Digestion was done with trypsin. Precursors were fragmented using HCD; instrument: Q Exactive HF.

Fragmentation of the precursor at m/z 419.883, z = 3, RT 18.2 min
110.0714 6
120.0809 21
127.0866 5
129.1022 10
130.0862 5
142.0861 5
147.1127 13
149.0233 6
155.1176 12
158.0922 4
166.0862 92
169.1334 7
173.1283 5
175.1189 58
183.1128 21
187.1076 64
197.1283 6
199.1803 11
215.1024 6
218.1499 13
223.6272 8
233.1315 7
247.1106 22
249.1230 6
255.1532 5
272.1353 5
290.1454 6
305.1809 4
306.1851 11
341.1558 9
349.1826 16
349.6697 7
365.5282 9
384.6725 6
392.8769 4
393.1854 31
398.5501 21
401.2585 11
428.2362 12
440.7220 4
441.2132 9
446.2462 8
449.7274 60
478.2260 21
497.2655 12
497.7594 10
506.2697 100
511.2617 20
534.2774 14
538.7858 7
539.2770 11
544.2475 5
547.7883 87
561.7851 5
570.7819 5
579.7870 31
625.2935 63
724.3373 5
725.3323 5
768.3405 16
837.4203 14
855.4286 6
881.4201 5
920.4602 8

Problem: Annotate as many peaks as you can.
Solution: imm H (110.0714) | y1-NH3 (158.0922) | y1 (175.1189) | b2-CH4SO (183.1128) | y3^2 (223.6272) | b2 (247.1106) | y2-H2O (272.1353) | y2 (290.1454) | y5-NH3^2 (341.1558) | y5^2 (349.6697) | y6-NH3^2 (384.6725) | y6^2 (393.1854) | p-CH4SO^3 (398.5501) | y3-H2O (428.2362) | y7-H2O^2 (440.7220) | y7-NH3^2 (441.2132) | y3 (446.2462) | y7^2 (449.7274) | y8-H2O^2 (497.2655) | y8-NH3^2 (497.7594) | y8^2 (506.2697) | y4-NH3 (544.2475) | y9-CH4SO^2 (547.7883) | y9-H2O^2 (570.7819) | y9^2 (579.7870) | y6-NH3 (768.3405) | y7-NH3 (881.4201)

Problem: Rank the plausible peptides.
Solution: VM[Oxidation]ILSHDRDR
Match confidence: 99%

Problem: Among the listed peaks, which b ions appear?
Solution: b2.

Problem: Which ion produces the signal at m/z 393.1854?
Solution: m/z 393.1854, ion y6^2, the last 6 residues (SHDRDR), charge 2+.

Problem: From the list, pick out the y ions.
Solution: y1, y2, y3, y5, y6, y7, y8 and y9.